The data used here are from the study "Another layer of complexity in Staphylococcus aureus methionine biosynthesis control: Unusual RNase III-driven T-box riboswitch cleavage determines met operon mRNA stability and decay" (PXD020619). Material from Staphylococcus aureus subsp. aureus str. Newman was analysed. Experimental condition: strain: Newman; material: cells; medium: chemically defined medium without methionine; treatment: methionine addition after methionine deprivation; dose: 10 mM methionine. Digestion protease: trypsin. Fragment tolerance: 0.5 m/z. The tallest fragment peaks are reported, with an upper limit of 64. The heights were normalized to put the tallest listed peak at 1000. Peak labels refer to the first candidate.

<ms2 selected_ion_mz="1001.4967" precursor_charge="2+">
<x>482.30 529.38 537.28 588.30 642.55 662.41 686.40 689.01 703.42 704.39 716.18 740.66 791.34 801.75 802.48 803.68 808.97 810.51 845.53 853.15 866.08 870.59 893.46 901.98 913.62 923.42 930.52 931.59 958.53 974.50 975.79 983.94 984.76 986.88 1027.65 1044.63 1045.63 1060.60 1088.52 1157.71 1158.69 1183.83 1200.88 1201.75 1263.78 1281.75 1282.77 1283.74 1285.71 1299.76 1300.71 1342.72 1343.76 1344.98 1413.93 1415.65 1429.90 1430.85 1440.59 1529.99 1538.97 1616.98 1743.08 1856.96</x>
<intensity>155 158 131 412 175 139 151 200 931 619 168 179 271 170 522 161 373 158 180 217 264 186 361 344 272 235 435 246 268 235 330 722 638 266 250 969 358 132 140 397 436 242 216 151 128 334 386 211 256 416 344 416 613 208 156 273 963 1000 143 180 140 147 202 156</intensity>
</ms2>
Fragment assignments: 588.30 is y5 | 703.42 is y6 | 802.48 is y7 | 930.52 is y8 | 1044.63 is y9 | 1157.71 is y10 | 1285.71 is y11 | 1342.72 is y12 | 1429.90 is y13 | 866.08 is y16²⁺ | 845.53 is b9 | 958.53 is b10 | 1299.76 is b13 | 686.40 is y6-NH3 | 1027.65 is y9-NH3 | 1281.75 is b13-H2O | 931.59 is y8 isotope | 1045.63 is y9 isotope | 1300.71 is b13 isotope | 1430.85 is y13 isotope
Call: SIADSVSGQLNQVDNNVNK (confident)
Modifications: none
Chemical formula: C81H136N26O33
Calculated mass: 2000.9763 Da
Precursor error: +1.3 ppm
Intensity explained: 45%
Bonds covered: 10 of 18
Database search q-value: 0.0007
Protein: Type VII secretion system accessory factor EsaA (esaA, P0C049)
Location: 728-746